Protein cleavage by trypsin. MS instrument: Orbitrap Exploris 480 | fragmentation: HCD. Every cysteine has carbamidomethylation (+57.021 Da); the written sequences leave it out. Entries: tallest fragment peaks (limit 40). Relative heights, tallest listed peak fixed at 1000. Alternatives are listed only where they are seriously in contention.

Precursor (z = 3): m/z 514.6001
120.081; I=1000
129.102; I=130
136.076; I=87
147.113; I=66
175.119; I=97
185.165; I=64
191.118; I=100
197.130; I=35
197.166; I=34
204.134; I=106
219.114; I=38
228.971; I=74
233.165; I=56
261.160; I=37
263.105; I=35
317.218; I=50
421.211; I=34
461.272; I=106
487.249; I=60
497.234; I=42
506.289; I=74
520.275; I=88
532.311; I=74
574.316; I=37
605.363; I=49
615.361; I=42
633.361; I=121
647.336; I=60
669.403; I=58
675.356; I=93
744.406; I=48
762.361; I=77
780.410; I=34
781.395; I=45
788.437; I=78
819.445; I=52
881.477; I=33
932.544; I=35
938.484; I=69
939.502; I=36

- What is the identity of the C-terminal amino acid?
  Lysine (K).

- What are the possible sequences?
  KYEVLFDDAGSIGK
Confidence in the match: 99%

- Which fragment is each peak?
  147.113 y1 | 204.134 y2 | 317.218 y3 | 461.272 y5 | 532.311 y6 | 647.336 y7 | 762.361 y8 | 421.211 b3 | 520.275 b4 | 633.361 b5 | 129.102 y1-H2O | 497.234 b8-NH3++ | 605.363 a5 | 233.165 int. LF-CO | 261.160 int. LF | 263.105 int. FD | 120.081 imm. F | 136.076 imm. Y

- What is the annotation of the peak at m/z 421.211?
  At m/z 421.211: b3, corresponding to the first 3 residues (KYE), charge 1+.

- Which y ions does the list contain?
  y1, y2, y3, y5, y6, y7 and y8.

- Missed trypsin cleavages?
  1 altogether: after K1.

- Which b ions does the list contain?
  b3, b4 and b5.